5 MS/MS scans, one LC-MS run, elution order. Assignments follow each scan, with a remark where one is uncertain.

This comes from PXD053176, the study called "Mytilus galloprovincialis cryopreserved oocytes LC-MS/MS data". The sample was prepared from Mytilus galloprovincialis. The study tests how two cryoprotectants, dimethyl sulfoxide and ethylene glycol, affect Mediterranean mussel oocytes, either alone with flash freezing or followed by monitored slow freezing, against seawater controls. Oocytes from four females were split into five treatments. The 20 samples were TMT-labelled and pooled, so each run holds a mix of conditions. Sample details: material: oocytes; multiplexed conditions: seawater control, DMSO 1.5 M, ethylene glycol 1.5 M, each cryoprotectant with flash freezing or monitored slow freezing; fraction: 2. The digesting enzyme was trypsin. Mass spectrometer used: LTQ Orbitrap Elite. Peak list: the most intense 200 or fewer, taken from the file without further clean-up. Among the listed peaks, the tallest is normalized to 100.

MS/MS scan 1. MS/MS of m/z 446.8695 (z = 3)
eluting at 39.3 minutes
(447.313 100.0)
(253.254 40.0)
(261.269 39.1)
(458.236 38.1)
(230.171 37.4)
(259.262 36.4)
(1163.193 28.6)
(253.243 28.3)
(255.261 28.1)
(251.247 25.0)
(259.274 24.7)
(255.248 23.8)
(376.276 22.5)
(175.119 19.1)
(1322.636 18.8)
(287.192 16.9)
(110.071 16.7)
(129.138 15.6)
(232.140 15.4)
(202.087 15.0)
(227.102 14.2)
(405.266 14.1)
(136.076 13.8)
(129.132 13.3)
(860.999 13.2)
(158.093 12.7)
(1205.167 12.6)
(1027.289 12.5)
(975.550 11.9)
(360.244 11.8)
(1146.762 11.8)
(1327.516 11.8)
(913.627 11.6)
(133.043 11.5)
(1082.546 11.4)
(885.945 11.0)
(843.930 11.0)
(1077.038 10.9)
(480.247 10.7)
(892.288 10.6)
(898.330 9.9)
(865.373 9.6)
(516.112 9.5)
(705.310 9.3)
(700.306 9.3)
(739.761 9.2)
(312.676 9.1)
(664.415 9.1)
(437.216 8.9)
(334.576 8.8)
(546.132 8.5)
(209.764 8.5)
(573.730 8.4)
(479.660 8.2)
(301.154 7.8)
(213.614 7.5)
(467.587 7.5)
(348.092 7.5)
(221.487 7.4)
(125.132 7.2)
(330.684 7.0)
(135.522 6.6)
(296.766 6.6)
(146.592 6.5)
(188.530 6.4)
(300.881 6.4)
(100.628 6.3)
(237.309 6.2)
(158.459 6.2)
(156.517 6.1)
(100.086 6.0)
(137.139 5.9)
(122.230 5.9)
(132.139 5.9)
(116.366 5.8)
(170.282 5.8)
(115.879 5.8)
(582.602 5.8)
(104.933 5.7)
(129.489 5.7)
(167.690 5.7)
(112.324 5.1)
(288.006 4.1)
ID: unknown

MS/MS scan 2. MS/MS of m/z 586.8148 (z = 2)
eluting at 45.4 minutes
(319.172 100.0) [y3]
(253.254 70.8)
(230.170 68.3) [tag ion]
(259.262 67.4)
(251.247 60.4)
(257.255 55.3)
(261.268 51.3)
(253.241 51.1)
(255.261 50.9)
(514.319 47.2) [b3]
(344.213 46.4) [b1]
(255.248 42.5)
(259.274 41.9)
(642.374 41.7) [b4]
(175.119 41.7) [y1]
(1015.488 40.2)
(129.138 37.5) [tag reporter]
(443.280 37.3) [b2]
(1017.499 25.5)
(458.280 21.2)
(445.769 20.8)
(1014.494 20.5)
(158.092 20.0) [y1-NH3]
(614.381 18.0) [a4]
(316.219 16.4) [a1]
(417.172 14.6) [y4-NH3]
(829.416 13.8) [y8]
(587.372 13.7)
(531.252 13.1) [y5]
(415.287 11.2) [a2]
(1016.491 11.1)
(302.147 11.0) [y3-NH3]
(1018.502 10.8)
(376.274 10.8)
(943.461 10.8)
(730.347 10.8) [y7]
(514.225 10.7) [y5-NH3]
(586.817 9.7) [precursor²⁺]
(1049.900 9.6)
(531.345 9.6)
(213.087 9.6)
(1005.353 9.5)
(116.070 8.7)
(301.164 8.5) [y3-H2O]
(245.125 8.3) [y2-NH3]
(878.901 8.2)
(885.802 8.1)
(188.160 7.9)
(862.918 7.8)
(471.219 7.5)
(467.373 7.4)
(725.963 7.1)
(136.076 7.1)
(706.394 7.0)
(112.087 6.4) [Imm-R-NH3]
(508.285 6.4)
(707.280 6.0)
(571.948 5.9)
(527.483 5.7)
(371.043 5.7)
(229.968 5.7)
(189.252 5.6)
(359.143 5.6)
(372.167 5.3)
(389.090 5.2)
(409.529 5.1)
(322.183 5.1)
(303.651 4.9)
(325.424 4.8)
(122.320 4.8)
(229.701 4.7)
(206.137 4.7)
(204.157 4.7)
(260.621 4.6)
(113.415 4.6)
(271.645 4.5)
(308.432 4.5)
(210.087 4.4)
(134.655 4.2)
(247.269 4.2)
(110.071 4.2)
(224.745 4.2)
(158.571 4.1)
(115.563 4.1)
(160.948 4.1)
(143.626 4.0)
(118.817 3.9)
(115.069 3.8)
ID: [+229.1629]-NVAQPDGSR
Conf.: 0.85
Precursor mass error: +0.2 ppm
Backbone bonds with an ion: 6 of 8
Species: Mytilus galloprovincialis

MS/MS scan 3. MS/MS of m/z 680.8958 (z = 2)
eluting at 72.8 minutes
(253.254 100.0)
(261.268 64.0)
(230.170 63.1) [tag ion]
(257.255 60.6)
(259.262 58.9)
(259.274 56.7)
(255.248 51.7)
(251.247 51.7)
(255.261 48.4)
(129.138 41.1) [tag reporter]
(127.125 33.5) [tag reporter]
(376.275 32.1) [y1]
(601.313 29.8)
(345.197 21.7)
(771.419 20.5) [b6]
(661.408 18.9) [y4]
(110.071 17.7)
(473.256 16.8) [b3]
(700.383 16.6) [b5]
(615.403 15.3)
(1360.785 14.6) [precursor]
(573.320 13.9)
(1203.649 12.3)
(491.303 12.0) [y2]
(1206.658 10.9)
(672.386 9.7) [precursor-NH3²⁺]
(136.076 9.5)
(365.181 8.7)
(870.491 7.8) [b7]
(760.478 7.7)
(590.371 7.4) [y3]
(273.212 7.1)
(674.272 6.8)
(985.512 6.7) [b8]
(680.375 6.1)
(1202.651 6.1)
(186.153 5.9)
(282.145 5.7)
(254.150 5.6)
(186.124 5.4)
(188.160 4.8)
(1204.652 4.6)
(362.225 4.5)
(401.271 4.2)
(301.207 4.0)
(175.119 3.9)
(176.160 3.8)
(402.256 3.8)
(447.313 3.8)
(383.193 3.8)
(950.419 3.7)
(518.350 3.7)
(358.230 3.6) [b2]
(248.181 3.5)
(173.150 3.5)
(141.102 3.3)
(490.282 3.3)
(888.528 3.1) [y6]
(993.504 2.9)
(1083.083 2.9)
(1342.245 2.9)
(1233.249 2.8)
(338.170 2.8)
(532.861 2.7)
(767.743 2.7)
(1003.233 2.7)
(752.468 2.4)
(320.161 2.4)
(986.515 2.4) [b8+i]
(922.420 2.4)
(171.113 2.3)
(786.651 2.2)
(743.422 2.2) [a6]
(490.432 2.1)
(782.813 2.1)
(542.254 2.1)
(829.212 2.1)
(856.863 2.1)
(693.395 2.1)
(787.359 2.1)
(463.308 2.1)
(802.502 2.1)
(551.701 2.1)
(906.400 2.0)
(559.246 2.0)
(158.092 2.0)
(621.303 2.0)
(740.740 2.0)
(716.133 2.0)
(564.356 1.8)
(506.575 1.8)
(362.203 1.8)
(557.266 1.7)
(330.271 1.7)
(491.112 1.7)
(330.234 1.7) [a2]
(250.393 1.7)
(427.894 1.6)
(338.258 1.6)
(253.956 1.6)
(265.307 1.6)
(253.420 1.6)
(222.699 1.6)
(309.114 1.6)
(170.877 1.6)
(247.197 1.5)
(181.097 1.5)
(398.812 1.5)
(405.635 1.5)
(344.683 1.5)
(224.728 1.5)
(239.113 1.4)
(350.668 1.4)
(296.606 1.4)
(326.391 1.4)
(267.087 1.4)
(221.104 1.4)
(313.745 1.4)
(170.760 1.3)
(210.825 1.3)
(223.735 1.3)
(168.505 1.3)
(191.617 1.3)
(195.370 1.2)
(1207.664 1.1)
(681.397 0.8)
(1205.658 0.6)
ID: [+229.1629]-GADLNAVDK[+229.1629]
Conf.: 0.80

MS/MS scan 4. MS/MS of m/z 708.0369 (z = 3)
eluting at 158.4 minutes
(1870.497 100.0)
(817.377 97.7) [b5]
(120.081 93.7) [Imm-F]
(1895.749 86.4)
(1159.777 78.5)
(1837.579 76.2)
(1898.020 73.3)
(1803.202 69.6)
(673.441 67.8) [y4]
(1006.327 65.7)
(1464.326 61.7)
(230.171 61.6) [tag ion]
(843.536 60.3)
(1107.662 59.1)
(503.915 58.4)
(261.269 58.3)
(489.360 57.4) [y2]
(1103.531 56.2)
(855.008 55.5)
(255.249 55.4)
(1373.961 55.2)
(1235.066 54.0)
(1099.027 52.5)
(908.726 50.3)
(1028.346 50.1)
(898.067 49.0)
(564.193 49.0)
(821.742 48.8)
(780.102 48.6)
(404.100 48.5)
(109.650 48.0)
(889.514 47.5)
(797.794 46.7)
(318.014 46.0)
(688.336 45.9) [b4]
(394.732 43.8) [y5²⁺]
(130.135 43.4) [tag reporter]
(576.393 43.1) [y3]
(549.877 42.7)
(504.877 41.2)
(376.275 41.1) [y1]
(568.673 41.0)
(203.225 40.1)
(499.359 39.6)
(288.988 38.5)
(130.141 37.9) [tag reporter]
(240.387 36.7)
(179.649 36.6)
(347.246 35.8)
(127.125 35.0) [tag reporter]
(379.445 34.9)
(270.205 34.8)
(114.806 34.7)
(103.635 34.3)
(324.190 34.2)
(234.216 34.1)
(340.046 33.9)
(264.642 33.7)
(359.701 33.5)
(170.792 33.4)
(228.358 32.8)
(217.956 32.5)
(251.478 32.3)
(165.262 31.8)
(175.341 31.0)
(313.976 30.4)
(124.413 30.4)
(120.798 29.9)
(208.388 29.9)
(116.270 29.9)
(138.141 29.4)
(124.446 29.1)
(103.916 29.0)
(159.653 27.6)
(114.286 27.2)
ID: [+229.1629]-DLDDEFEQLDPSLK[+229.1629]
Conf.: 0.90
Precursor mass error: +0.3 ppm
Backbone bonds with an ion: 7 of 13
Species: Mytilus galloprovincialis

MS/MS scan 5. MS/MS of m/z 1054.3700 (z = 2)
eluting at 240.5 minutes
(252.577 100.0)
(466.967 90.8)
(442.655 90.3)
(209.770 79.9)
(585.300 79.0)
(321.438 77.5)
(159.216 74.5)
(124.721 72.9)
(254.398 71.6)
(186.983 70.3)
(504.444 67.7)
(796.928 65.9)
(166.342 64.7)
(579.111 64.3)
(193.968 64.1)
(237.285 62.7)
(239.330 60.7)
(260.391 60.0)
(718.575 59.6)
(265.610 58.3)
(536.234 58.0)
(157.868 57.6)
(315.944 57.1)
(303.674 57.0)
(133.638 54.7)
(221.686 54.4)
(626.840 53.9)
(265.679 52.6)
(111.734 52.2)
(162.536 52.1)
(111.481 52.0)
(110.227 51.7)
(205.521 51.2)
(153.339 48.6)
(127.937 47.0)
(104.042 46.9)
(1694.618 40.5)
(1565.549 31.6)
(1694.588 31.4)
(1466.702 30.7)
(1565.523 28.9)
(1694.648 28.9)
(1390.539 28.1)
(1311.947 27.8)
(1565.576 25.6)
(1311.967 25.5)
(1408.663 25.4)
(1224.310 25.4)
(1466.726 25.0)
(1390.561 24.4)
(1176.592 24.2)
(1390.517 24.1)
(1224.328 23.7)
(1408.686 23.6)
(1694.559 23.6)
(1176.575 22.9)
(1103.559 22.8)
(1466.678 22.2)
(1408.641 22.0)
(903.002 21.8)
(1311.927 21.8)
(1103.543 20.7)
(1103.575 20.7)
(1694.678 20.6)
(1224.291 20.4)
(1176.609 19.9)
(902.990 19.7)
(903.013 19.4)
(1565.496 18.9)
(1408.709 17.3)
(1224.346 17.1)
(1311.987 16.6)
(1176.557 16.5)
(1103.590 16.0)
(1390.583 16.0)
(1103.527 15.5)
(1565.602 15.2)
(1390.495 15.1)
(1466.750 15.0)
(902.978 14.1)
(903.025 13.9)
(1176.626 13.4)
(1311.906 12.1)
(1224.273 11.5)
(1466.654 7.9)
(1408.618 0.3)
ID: no reliable match